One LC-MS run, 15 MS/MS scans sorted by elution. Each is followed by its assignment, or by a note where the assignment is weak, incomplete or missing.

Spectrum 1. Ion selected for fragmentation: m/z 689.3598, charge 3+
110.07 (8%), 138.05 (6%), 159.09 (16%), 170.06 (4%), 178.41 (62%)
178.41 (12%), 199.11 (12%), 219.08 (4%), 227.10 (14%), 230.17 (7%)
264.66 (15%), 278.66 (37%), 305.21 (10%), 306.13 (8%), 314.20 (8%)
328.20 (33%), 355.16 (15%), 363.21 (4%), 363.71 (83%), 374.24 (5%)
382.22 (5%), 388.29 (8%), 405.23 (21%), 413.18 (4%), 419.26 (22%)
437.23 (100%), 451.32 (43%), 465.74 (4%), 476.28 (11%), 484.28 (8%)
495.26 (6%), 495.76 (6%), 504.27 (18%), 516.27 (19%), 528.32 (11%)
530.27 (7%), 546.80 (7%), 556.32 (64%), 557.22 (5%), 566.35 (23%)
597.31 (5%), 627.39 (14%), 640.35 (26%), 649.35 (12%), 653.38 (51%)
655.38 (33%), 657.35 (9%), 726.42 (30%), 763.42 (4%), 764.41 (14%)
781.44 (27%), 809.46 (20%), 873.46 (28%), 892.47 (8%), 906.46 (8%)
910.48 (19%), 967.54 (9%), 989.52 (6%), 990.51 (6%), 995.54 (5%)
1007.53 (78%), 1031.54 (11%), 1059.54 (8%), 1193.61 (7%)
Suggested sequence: (+304.21)-NHVAM(+15.99)WPEQSDK(+304.21) [0.99]
Molecular formula: C78[13C]14H142N20[15N]4O27S | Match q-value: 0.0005 | Taxon: Homo sapiens | Observed mass: 2065.058 Da
Explained peaks:
- 437.23: b5^2
- 363.71: b4^2
- 1007.53: y6
- 556.32: b2
- 653.38: y3
- 451.32: y1
- 278.66: b2^2
- 655.38: b3
- 328.20: b3^2
- 726.42: b4
- 873.46: b5
- 781.44: y4
- 566.35: y2
- 419.26: b1
- 809.46: b5-CH4SO
- 910.48: y5
- 504.27: y6^2
- 159.09: immonium W
- 355.16: PEQ internal
- 764.41: y4-NH3
- 627.39: a3
- 227.10: PE internal
- 199.11: PE-CO internal
- 528.32: a2
- 1031.54: a6
- 305.21: cleaved tag
- 1059.54: b6
- 110.07: immonium H
- 892.47: y5-H2O
- 530.27: b6^2
- 1193.61: y7
- 495.26: y6-H2O^2
- 495.76: y6-NH3^2
- 990.51: y6-NH3
- 989.52: y6-H2O
- 382.22: y4-H2O^2
- 597.31: y7^2
- 995.54: b6-CH4SO
- 557.22: PEQSD internal
- 763.42: y4-H2O
- 219.08: AM(+15.99) internal
- 413.18: WPE internal

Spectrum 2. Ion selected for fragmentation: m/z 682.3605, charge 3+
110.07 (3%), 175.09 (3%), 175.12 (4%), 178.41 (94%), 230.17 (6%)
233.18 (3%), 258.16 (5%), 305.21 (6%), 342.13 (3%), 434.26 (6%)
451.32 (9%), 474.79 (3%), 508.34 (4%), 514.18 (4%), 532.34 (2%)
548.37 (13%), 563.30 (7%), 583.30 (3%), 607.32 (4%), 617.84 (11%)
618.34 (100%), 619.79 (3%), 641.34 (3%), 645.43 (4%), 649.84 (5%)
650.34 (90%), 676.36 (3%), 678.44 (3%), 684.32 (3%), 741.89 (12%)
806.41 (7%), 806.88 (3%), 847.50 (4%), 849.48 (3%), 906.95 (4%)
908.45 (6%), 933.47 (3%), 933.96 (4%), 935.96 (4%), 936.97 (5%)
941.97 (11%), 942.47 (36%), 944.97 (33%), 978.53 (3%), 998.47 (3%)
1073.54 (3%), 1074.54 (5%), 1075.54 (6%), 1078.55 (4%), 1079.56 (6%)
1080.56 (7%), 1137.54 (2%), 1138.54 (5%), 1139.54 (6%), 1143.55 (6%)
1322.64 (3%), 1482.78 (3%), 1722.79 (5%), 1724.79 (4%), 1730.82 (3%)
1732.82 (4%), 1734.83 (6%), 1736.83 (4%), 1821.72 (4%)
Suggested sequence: (+304.21)-EEPVSSGPEEAVGK(+304.21) with a sodium ion in place of a proton (+21.982 Da); the site is not settled [0.40]
Observed mass: 2044.060 Da
Explained peaks:
- 741.89: y12^2
- 451.32: y1
- 563.30: b2
- 806.41: y13^2
- 434.26: b1
- 305.21: cleaved tag
- 508.34: y2
- 1482.78: y12
- 676.36: parent-H2O^3
- 678.44: y4

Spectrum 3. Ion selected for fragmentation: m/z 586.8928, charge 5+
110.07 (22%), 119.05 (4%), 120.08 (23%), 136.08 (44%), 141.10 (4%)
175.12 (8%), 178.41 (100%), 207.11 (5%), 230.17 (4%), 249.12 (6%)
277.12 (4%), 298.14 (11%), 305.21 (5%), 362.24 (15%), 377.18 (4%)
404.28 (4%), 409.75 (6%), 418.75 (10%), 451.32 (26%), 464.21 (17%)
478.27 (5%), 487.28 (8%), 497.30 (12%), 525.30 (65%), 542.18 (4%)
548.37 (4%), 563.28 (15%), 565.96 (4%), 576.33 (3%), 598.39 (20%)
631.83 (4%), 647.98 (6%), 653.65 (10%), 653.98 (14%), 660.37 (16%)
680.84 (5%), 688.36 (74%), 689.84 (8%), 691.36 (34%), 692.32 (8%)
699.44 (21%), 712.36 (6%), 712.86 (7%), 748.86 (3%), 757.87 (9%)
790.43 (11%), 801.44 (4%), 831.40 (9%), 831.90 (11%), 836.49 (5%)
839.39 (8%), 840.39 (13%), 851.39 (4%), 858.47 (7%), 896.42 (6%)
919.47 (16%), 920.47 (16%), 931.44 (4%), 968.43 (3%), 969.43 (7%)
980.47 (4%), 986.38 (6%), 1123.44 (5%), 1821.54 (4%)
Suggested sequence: (+304.21)-GYYLGNPAEFHDSSDHHTFK(+304.21) [0.99]
Molecular formula: C121[13C]14H190N30[15N]4O39 | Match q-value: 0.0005 | Taxon: Homo sapiens | Observed mass: 2929.428 Da
Explained peaks:
- 688.36: b3
- 525.30: b2
- 136.08: immonium Y
- 451.32: y1
- 120.08: immonium F
- 110.07: immonium H
- 699.44: y3
- 598.39: y2
- 660.37: a3
- 362.24: b1
- 653.98: y14^3 13C
- 497.30: a2
- 298.14: PAE internal
- 831.90: y11^2 13C
- 653.65: y14^3
- 418.75: y4^2
- 831.40: y11^2
- 757.87: y10^2
- 487.28: y5^2
- 858.47: b5
- 249.12: TF internal
- 409.75: y4-H2O^2
- 478.27: y5-H2O^2
- 305.21: cleaved tag
- 836.49: y4
- 801.44: b4
- 277.12: EF internal
- 931.44: y13^2
- 631.83: y8^2
- 748.86: y10-H2O^2

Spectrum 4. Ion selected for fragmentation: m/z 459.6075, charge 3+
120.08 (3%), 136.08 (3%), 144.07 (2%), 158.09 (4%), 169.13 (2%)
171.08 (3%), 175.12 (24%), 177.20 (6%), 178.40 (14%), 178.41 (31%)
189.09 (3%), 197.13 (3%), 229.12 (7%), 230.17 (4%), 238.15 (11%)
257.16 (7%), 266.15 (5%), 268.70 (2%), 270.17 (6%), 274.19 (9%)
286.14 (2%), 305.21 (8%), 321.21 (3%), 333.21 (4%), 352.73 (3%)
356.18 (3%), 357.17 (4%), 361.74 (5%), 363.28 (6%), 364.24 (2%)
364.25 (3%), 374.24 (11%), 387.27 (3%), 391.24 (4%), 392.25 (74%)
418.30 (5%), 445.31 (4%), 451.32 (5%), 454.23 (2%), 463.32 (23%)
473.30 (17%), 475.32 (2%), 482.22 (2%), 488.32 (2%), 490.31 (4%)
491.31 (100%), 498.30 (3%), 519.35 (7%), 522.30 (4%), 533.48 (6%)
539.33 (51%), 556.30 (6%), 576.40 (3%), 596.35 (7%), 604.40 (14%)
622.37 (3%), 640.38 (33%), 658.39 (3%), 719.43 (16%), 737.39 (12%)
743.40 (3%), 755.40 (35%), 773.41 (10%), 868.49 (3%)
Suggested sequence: (+304.21)-SVIDT(-18.01)STIVR [0.50]; (+304.21)-SVIDTS(-18.01)TIVR [0.35]
Taxon: Homo sapiens | Observed mass: 1375.801 Da
Explained peaks for the leading candidate:
- 491.31: b2
- 392.25: b1
- 755.40: y7-H2O
- 640.38: y6-H2O
- 175.12: y1
- 463.32: a2
- 473.30: b2-H2O
- 719.43: b4
- 604.40: b3
- 773.41: y7
- 274.19: y2
- 305.21: cleaved tag
- 257.16: y2-NH3
- 229.12: ID internal
- 158.09: y1-NH3
- 364.25: a1
- 576.40: a3
- 189.09: ST internal
- 658.39: y6
- 387.27: y3
- 868.49: y8-H2O
- 171.08: T(-18.01)S internal
- 488.32: y4

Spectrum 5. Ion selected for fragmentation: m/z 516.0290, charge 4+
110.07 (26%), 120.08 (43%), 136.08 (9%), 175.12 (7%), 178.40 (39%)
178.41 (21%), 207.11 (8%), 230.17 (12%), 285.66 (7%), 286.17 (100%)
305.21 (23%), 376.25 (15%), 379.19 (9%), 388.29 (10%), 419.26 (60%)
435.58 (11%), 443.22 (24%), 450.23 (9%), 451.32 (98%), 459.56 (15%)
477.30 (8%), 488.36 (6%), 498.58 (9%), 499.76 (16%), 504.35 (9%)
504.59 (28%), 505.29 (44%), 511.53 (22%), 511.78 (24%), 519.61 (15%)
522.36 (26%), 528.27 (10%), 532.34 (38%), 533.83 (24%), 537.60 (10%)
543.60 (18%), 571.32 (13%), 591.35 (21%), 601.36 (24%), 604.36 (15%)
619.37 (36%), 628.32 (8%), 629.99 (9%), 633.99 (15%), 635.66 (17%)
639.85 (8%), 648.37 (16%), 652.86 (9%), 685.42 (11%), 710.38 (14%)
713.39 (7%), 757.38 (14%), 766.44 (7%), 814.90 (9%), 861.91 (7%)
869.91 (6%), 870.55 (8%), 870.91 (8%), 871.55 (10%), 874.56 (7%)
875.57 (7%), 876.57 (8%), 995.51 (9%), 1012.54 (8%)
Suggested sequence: no reliable match
Observed mass: 2060.087 Da

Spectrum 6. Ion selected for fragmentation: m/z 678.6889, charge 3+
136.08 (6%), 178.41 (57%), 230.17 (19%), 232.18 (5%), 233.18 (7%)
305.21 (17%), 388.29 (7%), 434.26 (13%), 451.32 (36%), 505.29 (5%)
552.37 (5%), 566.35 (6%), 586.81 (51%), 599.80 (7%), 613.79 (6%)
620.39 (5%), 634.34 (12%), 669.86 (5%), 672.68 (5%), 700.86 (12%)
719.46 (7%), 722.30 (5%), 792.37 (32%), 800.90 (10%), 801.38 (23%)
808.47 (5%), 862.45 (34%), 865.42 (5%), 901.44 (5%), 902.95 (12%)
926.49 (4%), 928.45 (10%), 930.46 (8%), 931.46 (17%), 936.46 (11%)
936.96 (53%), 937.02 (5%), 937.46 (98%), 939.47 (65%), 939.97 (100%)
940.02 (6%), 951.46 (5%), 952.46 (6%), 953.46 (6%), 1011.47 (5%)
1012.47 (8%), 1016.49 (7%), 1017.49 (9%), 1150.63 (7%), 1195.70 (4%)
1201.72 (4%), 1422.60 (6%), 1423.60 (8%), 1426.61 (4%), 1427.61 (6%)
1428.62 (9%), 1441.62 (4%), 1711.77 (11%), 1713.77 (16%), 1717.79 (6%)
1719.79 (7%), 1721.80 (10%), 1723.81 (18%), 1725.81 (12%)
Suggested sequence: (+304.21)-EAELDVNEELDK(+304.21) with a sodium ion in place of a proton (+21.982 Da) (unlocalised) [0.90]
Taxon: Homo sapiens | Observed mass: 2033.045 Da
Explained peaks:
- 586.81: y7^2
- 451.32: y1
- 862.45: b5
- 305.21: cleaved tag
- 434.26: b1
- 634.34: b3
- 700.86: y9^2
- 800.90: y11^2
- 566.35: y2
- 808.47: y4
- 505.29: b2
- 672.68: parent-H2O^3

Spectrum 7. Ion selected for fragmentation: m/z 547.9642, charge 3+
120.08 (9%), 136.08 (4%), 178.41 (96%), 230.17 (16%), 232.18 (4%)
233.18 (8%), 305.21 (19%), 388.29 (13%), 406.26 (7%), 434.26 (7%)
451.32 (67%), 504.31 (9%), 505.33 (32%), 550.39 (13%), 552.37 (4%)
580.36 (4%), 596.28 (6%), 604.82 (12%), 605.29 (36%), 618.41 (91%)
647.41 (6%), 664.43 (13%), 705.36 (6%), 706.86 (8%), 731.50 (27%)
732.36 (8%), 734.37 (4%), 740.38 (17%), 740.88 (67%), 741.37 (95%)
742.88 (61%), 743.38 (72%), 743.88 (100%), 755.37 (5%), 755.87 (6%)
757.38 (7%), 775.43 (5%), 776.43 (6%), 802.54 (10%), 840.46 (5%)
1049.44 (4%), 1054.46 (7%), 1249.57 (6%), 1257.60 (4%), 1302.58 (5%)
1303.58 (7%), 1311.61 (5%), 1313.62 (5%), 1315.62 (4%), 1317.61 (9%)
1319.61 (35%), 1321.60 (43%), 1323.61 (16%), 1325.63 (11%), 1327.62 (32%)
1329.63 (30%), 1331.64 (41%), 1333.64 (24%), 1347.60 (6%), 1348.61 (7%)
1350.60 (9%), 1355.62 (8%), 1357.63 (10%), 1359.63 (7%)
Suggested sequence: unidentified
Observed mass: 1640.871 Da

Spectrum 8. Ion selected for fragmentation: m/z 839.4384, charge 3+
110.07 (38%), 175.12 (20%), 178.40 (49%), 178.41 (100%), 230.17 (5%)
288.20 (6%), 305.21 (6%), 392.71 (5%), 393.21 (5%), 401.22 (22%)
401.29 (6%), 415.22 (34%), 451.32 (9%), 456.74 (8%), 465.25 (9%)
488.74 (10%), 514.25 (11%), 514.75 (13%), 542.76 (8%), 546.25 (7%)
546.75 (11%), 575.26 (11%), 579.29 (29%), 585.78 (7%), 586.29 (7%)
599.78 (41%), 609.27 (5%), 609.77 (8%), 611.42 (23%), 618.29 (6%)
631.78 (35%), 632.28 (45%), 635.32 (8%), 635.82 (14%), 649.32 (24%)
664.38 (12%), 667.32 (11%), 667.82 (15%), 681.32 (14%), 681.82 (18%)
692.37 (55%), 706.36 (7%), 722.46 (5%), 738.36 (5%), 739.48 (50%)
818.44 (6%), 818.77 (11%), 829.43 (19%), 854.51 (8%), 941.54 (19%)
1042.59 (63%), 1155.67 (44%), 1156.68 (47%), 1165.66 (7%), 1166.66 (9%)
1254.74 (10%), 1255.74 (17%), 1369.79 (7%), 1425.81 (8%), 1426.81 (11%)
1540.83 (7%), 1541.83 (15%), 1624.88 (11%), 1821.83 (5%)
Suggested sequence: (+304.21)-C(+57.02)NLHM(+15.99)N(+0.98)GNVITSDQPILLR [0.98]
Molecular formula: C100[13C]7H179N29[15N]2O34S2 | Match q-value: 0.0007 | Taxon: Homo sapiens | Observed mass: 2515.293 Da
Explained peaks:
- 1042.59: y9
- 692.37: b3
- 739.48: y6
- 1156.68: y10 13C
- 632.28: b8^2 13C
- 1155.67: y10
- 110.07: immonium H
- 631.78: b8^2
- 415.22: b4^2
- 579.29: b2
- 611.42: y5
- 175.12: y1
- 941.54: y8
- 829.43: b4
- 681.82: b9^2 13C
- 681.32: b9^2
- 664.38: a3
- 1426.81: y13 13C
- 488.74: b5^2
- 1254.74: y11
- 465.25: b1
- 854.51: y7
- 1425.81: y13
- 546.25: b6^2
- 1540.83: y14
- 401.29: y3
- 305.21: cleaved tag
- 288.20: y2
- 722.46: y6-NH3

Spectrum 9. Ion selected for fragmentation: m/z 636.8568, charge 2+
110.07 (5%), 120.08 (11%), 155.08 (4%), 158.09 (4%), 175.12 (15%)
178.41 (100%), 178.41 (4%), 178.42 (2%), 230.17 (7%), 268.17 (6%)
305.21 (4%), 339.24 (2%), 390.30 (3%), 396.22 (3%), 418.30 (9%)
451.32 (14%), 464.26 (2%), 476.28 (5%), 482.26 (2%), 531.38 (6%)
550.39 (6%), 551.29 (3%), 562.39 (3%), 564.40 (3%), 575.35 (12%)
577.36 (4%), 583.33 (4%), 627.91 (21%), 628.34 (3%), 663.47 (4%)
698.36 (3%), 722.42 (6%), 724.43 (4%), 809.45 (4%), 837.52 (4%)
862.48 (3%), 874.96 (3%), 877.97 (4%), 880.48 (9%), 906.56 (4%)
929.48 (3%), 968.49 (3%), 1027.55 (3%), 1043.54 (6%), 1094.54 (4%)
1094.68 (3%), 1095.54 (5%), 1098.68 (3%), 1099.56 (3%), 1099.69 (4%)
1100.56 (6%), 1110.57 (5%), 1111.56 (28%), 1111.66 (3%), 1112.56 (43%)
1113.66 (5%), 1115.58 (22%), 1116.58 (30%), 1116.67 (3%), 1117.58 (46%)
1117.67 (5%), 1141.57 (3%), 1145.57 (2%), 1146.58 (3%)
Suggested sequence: (+304.21)-GNVFSAFAR [0.90]
Molecular formula: C52[13C]7H90N14[15N]2O15 | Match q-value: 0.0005 | Taxon: Homo sapiens | Observed mass: 1271.699 Da
Explained peaks:
- 175.12: y1
- 575.35: b3
- 120.08: immonium F
- 880.48: b6
- 722.42: b4
- 476.28: b2
- 305.21: cleaved tag
- 809.45: b5
- 158.09: y1-NH3
- 551.29: y5
- 698.36: y6
- 1027.55: b7
- 628.34: parent-NH3^2
- 862.48: b6-H2O
- 464.26: y4

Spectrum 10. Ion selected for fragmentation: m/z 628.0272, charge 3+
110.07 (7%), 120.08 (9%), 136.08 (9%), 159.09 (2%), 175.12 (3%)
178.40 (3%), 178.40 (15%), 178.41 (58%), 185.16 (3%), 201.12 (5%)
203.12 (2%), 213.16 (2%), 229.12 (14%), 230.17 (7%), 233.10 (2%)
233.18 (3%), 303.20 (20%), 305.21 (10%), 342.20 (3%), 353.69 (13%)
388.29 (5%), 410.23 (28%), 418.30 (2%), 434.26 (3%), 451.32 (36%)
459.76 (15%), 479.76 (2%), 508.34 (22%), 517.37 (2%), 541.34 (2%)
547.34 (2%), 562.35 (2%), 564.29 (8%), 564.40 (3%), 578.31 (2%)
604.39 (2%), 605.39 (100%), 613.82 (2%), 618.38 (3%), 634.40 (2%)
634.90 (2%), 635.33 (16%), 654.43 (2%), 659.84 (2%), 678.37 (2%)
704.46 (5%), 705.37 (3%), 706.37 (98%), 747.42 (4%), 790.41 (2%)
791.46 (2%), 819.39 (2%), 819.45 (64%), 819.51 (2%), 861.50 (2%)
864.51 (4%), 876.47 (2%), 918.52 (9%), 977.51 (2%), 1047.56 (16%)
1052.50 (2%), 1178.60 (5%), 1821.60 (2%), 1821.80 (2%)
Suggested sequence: (+304.21)-SGDAAIVEMVPGK(+304.21) [0.99]
Molecular formula: C70[13C]14H142N16[15N]4O25S | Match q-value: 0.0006 | Taxon: Homo sapiens | Observed mass: 1881.060 Da
Explained peaks:
- 605.39: y3
- 706.37: b5
- 819.45: b6
- 451.32: y1
- 508.34: y2
- 303.20: y3^2
- 1047.56: b8
- 635.33: b4
- 229.12: VE internal
- 305.21: cleaved tag
- 918.52: b7
- 564.29: b3
- 704.46: y4
- 1178.60: b9
- 201.12: VE-CO internal
- 342.20: IVE internal
- 185.16: IV-CO internal
- 678.37: a5
- 791.46: a6
- 213.16: IV internal

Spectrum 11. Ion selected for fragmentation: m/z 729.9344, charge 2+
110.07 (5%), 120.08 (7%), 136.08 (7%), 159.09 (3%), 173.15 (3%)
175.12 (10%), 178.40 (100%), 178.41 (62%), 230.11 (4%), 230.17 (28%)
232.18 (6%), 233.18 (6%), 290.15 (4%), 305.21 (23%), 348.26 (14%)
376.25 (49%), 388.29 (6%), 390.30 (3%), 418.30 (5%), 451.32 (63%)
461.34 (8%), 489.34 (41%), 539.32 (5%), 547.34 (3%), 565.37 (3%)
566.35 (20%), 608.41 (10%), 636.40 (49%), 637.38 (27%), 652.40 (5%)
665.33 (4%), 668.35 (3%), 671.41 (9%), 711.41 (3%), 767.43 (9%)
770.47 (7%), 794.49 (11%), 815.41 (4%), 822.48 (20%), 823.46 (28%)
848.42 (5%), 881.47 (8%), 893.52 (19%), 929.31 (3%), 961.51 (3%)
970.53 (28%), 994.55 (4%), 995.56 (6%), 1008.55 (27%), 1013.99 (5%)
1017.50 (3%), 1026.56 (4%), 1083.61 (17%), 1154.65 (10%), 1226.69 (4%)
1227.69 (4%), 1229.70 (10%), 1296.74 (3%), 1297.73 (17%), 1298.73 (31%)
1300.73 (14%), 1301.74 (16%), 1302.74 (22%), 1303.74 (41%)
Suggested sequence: (+304.21)-ALFWADK(+304.21) [0.99]
Molecular formula: C58[13C]14H109N11[15N]4O16 | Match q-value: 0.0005 | Taxon: Homo sapiens | Observed mass: 1457.854 Da
Explained peaks:
- 451.32: y1
- 376.25: b1
- 636.40: b3
- 489.34: b2
- 970.53: y5
- 823.46: y4
- 1008.55: b6
- 637.38: y3
- 305.21: cleaved tag
- 822.48: b4
- 566.35: y2
- 893.52: b5
- 1083.61: y6
- 348.26: a1
- 794.49: a4
- 608.41: a3
- 461.34: a2
- 120.08: immonium F
- 159.09: immonium W

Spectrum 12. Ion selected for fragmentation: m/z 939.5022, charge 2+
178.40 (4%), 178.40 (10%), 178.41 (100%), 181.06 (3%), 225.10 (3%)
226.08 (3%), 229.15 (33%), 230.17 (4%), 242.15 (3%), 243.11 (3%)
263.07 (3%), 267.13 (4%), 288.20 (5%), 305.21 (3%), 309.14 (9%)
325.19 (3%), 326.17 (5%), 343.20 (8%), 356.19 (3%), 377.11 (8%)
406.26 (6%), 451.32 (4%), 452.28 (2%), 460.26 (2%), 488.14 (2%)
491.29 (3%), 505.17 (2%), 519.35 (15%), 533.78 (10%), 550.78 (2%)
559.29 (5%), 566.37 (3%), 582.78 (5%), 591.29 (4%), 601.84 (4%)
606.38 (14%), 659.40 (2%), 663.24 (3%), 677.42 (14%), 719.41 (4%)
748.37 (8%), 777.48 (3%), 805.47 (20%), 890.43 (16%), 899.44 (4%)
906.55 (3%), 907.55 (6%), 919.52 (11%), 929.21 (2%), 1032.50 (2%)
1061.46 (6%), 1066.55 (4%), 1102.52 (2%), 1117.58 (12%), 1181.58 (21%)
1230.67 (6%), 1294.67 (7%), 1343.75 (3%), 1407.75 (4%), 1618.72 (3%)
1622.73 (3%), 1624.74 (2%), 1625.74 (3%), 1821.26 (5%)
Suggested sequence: (+304.21)-TISAQNM(+15.99)DILQNPL [0.99]
Molecular formula: C74[13C]7H137N19[15N]2O27S | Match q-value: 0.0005 | Taxon: Homo sapiens | Observed mass: 1876.990 Da
Explained peaks:
- 229.15: y2
- 1181.58: b8
- 805.47: b5
- 519.35: b2
- 606.38: b3
- 677.42: b4
- 1117.58: b8-CH4SO
- 919.52: b6
- 377.11: NM(+15.99)D internal
- 343.20: y3
- 1294.67: b9
- 406.26: b1
- 1230.67: b9-CH4SO
- 326.17: y3-NH3
- 1407.75: b10
- 1066.55: b7
- 1343.75: b10-CH4SO
- 356.19: LQN internal
- 777.48: a5
- 325.19: y3-H2O
- 305.21: cleaved tag
- 505.17: QNM(+15.99)D internal
- 659.40: b4-H2O

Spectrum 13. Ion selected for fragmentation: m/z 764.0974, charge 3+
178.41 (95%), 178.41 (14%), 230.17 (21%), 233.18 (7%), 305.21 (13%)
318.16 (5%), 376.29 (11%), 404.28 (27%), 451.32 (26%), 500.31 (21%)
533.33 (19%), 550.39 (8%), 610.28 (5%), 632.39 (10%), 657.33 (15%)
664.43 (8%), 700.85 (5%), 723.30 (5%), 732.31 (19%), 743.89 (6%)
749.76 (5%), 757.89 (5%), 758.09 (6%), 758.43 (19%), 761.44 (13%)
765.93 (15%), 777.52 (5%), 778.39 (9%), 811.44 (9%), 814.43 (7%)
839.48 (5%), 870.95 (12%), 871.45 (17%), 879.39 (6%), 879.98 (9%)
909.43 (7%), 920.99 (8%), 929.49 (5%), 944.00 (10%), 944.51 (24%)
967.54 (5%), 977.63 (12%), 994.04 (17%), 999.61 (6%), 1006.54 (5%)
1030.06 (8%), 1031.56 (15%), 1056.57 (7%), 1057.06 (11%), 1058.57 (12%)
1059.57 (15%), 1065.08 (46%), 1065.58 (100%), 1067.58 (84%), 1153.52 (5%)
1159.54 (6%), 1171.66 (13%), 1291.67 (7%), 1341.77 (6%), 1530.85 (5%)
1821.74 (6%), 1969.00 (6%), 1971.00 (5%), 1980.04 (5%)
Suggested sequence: none found
Observed mass: 2289.270 Da

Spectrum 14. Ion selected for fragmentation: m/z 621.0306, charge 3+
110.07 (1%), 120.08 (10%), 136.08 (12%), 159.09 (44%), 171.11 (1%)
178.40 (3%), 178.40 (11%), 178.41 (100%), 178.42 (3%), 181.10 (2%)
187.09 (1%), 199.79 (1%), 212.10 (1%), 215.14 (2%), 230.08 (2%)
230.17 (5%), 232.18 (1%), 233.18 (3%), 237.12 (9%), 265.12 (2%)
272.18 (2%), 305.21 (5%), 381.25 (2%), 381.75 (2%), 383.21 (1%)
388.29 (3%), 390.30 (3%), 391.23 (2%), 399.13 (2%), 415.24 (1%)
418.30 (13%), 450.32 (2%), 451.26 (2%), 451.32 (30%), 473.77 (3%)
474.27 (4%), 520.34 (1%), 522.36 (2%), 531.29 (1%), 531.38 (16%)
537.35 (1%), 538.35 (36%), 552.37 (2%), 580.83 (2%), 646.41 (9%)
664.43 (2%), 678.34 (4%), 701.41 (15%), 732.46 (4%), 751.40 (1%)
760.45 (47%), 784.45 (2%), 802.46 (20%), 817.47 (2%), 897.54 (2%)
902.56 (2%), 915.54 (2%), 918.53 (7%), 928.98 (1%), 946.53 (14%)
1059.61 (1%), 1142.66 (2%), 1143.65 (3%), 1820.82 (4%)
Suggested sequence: (+304.21)-LLN(+0.98)NWLTYSK(+304.21) [0.98]
Molecular formula: C75[13C]14H139N15[15N]4O23 | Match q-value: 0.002 | Taxon: Homo sapiens | Observed mass: 1860.070 Da
Explained peaks:
- 760.45: b4
- 159.09: immonium W
- 538.35: y2
- 451.32: y1
- 802.46: y4
- 531.38: b2
- 701.41: y3
- 946.53: b5
- 418.30: b1
- 136.08: immonium Y
- 646.41: b3
- 237.12: TY-CO internal
- 918.53: a5
- 305.21: cleaved tag
- 732.46: a4
- 390.30: a1
- 915.54: y5
- 215.14: LT internal
- 784.45: y4-H2O
- 897.54: y5-H2O
- 230.08: N(+0.98)N internal
- 1142.66: b7-H2O
- 265.12: TY internal
- 520.34: y2-H2O
- 1059.61: b6

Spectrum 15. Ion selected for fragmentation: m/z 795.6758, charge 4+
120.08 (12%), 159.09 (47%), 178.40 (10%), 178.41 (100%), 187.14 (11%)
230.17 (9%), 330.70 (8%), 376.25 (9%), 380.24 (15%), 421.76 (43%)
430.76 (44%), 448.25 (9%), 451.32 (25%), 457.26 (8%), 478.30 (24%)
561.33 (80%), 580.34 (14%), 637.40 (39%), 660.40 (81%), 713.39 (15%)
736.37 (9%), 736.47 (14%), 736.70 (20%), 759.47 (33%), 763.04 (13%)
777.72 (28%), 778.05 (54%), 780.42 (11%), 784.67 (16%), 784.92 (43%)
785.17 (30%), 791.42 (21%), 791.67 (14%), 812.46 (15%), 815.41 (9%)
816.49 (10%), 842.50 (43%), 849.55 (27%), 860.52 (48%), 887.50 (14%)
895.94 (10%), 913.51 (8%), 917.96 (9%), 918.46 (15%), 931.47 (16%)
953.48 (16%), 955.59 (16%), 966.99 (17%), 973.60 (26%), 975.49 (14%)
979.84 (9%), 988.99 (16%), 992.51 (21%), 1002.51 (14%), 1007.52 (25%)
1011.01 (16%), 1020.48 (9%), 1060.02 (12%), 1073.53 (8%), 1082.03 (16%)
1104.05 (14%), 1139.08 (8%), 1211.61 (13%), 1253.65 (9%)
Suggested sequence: (+304.21)-AGQVVTIWAAGAGATHSPPTDLVWK(+304.21) plus a calcium ion in place of two protons (+37.947 Da), site not determined [0.90]
Taxon: Homo sapiens | Observed mass: 3178.674 Da
Explained peaks:
- 660.40: b4
- 561.33: b3
- 860.52: b6
- 159.09: immonium W
- 842.50: b6-H2O
- 637.40: y2
- 759.47: b5
- 849.55: y4
- 973.60: b7
- 451.32: y1
- 791.42: parent-NH3^4
- 736.70: y18^3 13C
- 955.59: b7-H2O
- 1011.01: y17^2
- 1104.05: y18^2
- 791.67: parent-NH3^4 13C
- 736.47: y3
- 975.49: y16^2
- 376.25: b1
- 736.37: y18^3

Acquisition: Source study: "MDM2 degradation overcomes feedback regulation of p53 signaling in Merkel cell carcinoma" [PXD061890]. Derived from Homo sapiens. The peptides result from digestion with trypsin. Recorded with HCD fragmentation (instrument: Orbitrap Fusion Lumos).